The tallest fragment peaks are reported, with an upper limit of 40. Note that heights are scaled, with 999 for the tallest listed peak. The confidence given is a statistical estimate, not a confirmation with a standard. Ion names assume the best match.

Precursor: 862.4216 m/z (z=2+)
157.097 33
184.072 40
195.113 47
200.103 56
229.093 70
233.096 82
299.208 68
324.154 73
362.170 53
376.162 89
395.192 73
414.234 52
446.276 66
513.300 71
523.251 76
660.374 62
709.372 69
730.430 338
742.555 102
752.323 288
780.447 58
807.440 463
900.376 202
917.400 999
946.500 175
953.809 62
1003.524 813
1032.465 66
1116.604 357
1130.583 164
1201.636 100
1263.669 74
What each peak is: 917.400 y8, 299.208 b3 +KAV, 414.234 b4 +D, 513.300 b5 +V, 660.374 b6 +F, 807.440 b7 +F, 1130.583 b10 +PPE, 1201.636 b11 +A, 900.376 y8-NH3, 195.113 internal PP, 200.103 internal AQ, 324.154 internal PPE, 362.170 internal DVF, 395.192 internal PPEA, 523.251 internal PPEAQ
Rank 1: KAVDVFFPPEAQNDF (99%)
Modified residues: none
Theoretical neutral mass: 1722.8253 Da
Precursor mass error: +1.9 ppm
Matched intensity: 48%
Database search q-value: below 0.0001
Order taken from the database: K1-V3, P8-E10, Q12-F15

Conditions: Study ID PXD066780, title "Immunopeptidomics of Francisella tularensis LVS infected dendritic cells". Which protease was used? None; the peptides were measured undigested. The experiment used Q Exactive as its mass spectrometer.